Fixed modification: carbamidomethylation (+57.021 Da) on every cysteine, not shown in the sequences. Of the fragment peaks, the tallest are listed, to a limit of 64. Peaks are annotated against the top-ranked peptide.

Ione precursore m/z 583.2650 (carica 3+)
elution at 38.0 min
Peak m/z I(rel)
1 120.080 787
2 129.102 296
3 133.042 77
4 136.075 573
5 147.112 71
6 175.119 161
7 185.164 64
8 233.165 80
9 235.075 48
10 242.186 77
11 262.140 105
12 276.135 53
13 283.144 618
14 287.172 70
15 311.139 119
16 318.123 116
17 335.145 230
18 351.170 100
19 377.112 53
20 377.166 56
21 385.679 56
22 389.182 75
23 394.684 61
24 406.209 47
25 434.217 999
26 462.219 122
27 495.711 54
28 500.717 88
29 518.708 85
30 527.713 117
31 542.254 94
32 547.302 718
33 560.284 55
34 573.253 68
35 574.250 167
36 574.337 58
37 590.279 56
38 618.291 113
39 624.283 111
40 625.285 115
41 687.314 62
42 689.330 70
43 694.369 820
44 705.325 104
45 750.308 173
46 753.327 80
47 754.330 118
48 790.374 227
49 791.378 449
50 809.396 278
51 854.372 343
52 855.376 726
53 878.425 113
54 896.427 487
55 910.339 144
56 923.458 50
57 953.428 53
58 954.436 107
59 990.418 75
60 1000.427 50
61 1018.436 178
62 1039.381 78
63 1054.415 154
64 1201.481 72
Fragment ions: 120.08 [Imm-F], 133.04 [Imm-C(cam)], 175.12 [y1], 235.08 [int. SM(+15.99)], 242.19 [b2], 276.14 [int. KM(+15.99)], 318.12 [y2-NH3], 335.15 [y2], 377.11 [int. M(+15.99)ND], 434.22 [y3], 518.71 [b9-H2O 2+], 527.71 [b9 2+], 547.30 [y4], 618.29 [b5], 687.31 [b6-H2O], 694.37 [y5], 705.33 [b6], 791.38 [y6-H2O], 809.40 [y6], 878.43 [y7-H2O], 896.43 [y7], 990.42 [b9-CH4SO], 1054.42 [b9], 1201.48 [b10]
Putative peptide: LKM(+15.99)NDSM(+15.99)SDFIVCR
Posterior probability: 99%
Molecular formula: C71H118N20O25S3 | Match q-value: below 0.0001 | Neutral mass: 1746.773 Da | Order not shown by the fragments: L1-K2, M3-D5
Probably mixed in: YNGVFQECCQAEDK (3+, m/z 583.24): 147.11 [y1], 262.14 [y2], 462.22 [y4], 590.28 [y5], 750.31 [y6], 910.34 [y7], 1039.38 [y8]

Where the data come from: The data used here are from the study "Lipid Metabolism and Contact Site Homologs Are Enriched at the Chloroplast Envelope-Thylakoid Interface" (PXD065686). The sample comes from Lathyrus oleraceus. Proteins were digested with trypsin. The experiment used Orbitrap Eclipse as its mass spectrometer.